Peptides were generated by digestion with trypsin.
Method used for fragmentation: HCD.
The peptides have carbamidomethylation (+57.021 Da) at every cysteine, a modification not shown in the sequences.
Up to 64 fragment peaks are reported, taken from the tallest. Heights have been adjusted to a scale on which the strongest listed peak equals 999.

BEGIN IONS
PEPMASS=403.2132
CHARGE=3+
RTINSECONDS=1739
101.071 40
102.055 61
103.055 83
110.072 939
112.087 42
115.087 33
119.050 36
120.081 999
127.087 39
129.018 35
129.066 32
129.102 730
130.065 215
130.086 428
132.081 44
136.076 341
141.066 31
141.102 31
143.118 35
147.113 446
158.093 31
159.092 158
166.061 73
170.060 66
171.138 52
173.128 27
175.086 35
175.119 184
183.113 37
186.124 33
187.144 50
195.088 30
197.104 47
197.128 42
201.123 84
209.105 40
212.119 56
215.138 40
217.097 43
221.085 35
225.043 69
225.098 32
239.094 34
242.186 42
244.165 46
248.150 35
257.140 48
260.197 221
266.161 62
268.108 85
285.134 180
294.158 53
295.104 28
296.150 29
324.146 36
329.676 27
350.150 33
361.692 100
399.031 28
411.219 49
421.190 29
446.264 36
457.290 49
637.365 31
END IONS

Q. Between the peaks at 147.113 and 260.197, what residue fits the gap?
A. They sit 113.084 apart, and that matches leucine or isoleucine (L/I) (residue mass 113.084).

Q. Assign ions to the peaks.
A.
H immonium	110.07
F immonium	120.08
y1-18	129.10
y1-17	130.09
Y immonium	136.08
y1	147.11
W immonium	159.09
y2-18	242.19
a2	257.14
y2	260.20
internal HK	266.16
b2	285.13
internal YW	350.15
internal YWA	421.19
y4	446.26

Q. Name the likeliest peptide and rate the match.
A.
- FHKYWADIK [probable, 95%]

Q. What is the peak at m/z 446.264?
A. m/z 446.264 corresponds to y4, i.e. the last 4 residues (ADIK), charge 1+.

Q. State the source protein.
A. Nuclear receptor-binding protein (NRBP1, Q9UHY1), residues 132 to 140.

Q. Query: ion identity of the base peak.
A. Peak m/z 120.081 -> F immonium: the immonium ion of phenylalanine.